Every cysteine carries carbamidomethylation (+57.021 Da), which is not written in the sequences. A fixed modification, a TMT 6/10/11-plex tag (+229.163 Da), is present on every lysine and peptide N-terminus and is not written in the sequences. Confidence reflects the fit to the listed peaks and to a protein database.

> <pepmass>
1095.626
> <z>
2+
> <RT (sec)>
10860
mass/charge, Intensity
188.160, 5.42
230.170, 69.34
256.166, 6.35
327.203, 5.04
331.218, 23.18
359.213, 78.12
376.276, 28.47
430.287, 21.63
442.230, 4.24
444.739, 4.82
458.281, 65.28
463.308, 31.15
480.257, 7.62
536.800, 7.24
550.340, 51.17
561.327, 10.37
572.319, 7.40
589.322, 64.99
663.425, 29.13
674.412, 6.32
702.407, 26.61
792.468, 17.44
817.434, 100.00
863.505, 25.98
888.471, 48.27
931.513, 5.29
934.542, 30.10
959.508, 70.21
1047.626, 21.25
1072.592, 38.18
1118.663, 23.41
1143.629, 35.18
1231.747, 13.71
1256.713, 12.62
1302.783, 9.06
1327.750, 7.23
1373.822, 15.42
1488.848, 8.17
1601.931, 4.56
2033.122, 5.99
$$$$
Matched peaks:
- whole tag, 230.170
- internal AAL, 256.166
- internal AALA, 327.203
- a1, 331.218
- b1, 359.213
- y1, 376.276
- a2, 430.287
- b2, 458.281
- y2, 463.308
- y3, 550.340
- a3, 561.327
- b3, 589.322
- y4, 663.425
- a4, 674.412
- b4, 702.407
- y5, 792.468
- b5, 817.434
- y6, 863.505
- b6, 888.471
- a7, 931.513
- y7, 934.542
- b7, 959.508
- y8, 1047.626
- b8, 1072.592
- y9, 1118.663
- b9, 1143.629
- y10, 1231.747
- b10, 1256.713
- y11, 1302.783
- b11, 1327.750
- y12, 1373.822
- y13, 1488.848
- y14, 1601.931
Call: EVMLDAALALAAEISSK (very high)
Modifications: only the fixed ones
Chemical formula: C91[13C]8H170N20[15N]2O30S
Share of listed intensity explained: 96%
Organism: Homo sapiens
Measured neutral mass: 2189.237 Da
Residues whose order the peaks leave open: none

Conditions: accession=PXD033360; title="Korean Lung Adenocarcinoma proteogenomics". The biological material was derived from Homo sapiens. Recorded for this sample: material: lung tissue; clinical group: never-smoker lung adenocarcinoma without EGFR or ALK alteration; extract: tryptic peptides, high-pH reversed-phase fraction, global proteome; fraction: 19. Protease: trypsin. These are HCD spectra acquired on Q Exactive.